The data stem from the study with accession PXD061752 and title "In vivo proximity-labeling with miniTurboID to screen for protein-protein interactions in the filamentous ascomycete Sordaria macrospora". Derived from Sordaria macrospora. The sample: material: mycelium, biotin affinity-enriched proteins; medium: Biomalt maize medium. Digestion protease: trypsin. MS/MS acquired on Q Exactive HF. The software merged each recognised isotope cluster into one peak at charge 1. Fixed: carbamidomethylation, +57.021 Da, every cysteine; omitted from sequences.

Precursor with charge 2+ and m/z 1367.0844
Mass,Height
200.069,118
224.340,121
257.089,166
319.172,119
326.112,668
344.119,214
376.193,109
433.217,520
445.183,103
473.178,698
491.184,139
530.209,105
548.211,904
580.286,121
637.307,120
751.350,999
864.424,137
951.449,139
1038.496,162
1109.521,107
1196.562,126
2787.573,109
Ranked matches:
1) [+27.9949]-GGGGSFGYSYGGGSGGGFSASSLGGGFGGGSR (confidence 0.90)
Modified residues: formylation on the N-terminus
Protein match: Keratin, type I cytoskeletal 9 (KRT9, P35527)
Protein positions: 64-95
Taxon: Homo sapiens
Neutral mass: 2732.154 Da
Stretches of unproven order: G1-G3, Y8-F18, G30-R32
Peak assignments:
m/z 200.069: b3
m/z 257.089: b4
m/z 319.172: y3
m/z 326.112: b5-H2O
m/z 344.119: b5
m/z 376.193: y4
m/z 433.217: y5
m/z 473.178: b6-H2O
m/z 491.184: b6
m/z 530.209: b7-H2O
m/z 548.211: b7
m/z 580.286: y6
m/z 637.307: y7
m/z 751.350: y9
m/z 864.424: y10
m/z 951.449: y11
m/z 1038.496: y12
m/z 1109.521: y13
m/z 1196.562: y14